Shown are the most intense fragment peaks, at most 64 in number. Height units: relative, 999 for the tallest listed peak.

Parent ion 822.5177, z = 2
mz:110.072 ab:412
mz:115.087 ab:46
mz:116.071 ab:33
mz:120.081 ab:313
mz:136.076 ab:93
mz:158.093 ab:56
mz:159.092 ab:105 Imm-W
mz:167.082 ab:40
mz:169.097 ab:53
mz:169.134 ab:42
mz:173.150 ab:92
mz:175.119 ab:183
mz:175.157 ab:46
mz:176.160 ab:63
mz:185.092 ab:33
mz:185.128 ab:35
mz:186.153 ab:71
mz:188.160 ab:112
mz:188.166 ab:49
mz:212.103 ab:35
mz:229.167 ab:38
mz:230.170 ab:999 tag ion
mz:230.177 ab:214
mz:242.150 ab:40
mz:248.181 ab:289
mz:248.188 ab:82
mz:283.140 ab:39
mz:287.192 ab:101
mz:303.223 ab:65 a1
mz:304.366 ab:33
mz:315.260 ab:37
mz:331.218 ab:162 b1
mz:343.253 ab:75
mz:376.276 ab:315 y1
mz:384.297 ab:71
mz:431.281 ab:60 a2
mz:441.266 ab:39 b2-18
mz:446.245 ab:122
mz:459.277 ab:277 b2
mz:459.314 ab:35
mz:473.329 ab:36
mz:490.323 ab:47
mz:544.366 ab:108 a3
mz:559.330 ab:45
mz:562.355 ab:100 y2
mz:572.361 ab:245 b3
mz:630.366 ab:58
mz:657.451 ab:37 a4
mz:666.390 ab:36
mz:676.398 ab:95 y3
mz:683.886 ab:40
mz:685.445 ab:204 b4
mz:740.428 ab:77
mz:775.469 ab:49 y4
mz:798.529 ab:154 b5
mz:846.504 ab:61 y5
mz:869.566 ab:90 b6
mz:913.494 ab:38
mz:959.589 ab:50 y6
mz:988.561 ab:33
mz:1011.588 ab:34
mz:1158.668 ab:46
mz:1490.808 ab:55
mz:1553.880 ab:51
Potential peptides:
* (tmt)-TQLILAVNWK(tmt) (secure, 99%)
Modifications: a TMT 6/10/11-plex tag on the N-terminus and a TMT 6/10/11-plex tag on K10
Matched intensity: 47%
Backbone bonds with an ion: 9 of 9
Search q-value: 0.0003
Organism: Homo sapiens
Precursor neutral mass: 1643.021 Da

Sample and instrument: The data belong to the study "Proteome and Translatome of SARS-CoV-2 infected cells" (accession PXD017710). The biological source of the sample is Homo sapiens. Sample conditions: run type: fraction series; material: cells; fraction: 8. Proteolytic enzyme: trypsin. Fragmentation by HCD; spectra measured on Q Exactive HF.